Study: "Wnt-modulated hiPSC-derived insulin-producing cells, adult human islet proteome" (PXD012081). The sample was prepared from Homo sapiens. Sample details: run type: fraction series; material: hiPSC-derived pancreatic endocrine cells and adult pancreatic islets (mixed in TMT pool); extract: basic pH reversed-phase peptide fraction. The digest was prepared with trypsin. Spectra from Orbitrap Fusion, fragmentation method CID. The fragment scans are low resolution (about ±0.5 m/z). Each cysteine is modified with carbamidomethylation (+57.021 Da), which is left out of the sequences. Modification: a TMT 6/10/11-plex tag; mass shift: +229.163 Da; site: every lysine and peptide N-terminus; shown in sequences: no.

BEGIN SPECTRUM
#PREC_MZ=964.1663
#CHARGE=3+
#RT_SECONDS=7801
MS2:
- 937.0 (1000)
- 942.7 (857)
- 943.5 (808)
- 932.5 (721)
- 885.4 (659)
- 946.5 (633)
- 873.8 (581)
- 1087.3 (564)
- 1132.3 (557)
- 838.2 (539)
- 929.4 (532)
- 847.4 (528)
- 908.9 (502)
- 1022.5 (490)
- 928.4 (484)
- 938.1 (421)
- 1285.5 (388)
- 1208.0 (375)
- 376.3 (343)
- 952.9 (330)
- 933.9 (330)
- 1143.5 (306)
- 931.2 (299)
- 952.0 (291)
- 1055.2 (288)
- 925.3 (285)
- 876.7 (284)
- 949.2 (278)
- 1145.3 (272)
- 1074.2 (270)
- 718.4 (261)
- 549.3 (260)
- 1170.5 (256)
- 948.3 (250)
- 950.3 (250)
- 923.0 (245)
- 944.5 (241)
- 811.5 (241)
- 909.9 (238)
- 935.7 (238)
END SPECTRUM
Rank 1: YGVPCHLLNEM[+15.9949]DAANIELQTK, probability 99%
PTMs: oxidation on M11
Formula: C120[13C]8H206N30[15N]2O39S2
Theoretical neutral mass: 2889.4770 Da
Precursor error: +0.0 ppm
From protein: Ubiquitin carboxyl-terminal hydrolase 40 (USP40, Q9NVE5)
Organism: Homo sapiens
Measured neutral mass: 2889.477 Da
Order not fixed by the main ion series: Y1-V3, P4-D12, N15-I16
Marked peaks: 376.3 [y1], 718.4 [y4], 847.4 [y5], 549.3 [b3], 838.2 [b12 2+], 873.8 [b13 2+], 908.9 [b14 2+], 1022.5 [b16 2+], 1087.3 [b17 2+], 1143.5 [b18 2+], 1208.0 [b19 2+], 925.3 [b6-H2O]